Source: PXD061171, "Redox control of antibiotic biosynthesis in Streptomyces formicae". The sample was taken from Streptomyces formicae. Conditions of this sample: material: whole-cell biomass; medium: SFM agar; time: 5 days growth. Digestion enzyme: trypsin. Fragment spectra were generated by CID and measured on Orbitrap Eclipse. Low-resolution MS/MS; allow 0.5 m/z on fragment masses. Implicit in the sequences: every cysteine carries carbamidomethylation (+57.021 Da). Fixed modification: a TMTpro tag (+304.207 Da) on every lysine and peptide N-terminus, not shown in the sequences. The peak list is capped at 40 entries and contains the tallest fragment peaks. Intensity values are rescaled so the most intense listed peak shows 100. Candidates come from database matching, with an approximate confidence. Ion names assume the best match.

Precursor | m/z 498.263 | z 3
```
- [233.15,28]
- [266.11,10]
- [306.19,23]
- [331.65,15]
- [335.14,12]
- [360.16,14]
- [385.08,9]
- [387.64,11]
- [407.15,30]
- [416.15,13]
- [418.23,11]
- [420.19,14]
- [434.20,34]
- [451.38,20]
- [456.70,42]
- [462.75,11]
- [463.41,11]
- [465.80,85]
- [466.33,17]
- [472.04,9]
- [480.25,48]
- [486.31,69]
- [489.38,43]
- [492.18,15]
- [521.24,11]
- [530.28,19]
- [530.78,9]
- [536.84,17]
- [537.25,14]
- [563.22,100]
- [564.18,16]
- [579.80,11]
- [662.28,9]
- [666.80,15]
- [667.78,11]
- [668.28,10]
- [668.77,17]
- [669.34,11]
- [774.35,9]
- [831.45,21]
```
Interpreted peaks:
  331.65 y5 2+
  335.14 y2
  360.16 y6 2+
  387.64 b5 2+
  416.15 b6 2+ or y3-H2O
  418.23 b1
  434.20 y3
  456.70 b7-H2O 2+
  465.80 b7 2+
  489.38 y9 2+
  530.28 b8 2+
  563.22 y4
  564.18 y4 M+1
  579.80 b9 2+
  662.28 y5
  669.34 b4-H2O
  774.35 b5
  831.45 b6
Best candidate: LPDGSGVEVCR, 0.99
Elemental formula: C56[13C]7H106N16[15N]2O21S; Monoisotopic mass: 1491.7676 Da; Backbone bonds with an ion: 7 of 10; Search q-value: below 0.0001; Residues the ladder does not order: D3-S5, C10-R11